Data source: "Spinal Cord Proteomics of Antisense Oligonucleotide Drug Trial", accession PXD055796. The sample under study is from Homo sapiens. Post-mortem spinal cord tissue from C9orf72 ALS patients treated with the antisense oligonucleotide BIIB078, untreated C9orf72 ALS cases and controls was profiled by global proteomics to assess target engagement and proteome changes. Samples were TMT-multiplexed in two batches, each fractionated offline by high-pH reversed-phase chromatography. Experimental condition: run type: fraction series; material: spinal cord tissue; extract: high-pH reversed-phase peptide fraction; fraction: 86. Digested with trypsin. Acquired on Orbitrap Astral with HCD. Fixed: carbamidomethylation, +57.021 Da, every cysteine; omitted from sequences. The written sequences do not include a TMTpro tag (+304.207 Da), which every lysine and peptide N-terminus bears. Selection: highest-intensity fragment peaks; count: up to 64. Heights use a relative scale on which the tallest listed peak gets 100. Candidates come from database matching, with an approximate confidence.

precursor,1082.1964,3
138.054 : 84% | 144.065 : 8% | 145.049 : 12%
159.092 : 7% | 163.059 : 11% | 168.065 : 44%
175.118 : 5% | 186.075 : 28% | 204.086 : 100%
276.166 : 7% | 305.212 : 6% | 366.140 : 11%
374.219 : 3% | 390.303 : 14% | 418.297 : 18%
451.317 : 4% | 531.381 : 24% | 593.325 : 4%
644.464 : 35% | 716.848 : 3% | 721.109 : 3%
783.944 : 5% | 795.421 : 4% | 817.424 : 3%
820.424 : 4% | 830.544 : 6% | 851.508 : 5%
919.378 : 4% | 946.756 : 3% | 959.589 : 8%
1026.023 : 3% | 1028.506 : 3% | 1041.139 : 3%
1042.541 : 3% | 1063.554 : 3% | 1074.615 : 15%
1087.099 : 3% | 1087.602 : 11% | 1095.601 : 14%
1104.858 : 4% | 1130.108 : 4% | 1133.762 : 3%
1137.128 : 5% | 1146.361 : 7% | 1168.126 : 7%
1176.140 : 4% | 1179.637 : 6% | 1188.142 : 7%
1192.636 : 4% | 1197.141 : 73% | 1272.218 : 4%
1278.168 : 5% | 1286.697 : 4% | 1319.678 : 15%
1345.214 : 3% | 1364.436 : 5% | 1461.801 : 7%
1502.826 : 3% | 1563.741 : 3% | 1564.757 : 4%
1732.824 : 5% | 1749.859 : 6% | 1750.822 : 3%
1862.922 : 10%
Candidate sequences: {"ILIWEDGSLEINN[+1054.3700]ITR": "good"}
Modified residues: an N-glycan of composition HexNAc2Hex4 on N13
Formula: C132[13C]7H227N25[15N]2O60
Calculated mass: 3243.5717 Da
Matched intensity: 70%
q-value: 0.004
Protein: Contactin-1 (CNTN1, Q12860)
Species: Homo sapiens
Measured neutral mass: 3243.567 Da
Residues whose order the peaks leave open: G7-I14
Assignments: 204.086 -> oxonium HexNAc; 138.054 -> oxonium HexNAc fragment; 1197.141 -> Y1^2+; 168.065 -> oxonium HexNAc-2H2O; 644.464 -> b3; 186.075 -> oxonium HexNAc-H2O; 531.381 -> b2; 418.297 -> b1; 1074.615 -> b6; 390.303 -> a1; 1095.601 -> Y0^2+; 366.140 -> oxonium HexHexNAc; 144.065 -> oxonium HexNAc fragment; 959.589 -> b5; 276.166 -> y2; 159.092 -> immonium W; 305.212 -> intact tag; 830.544 -> b4; 175.118 -> y1; 1042.541 -> y9-NH3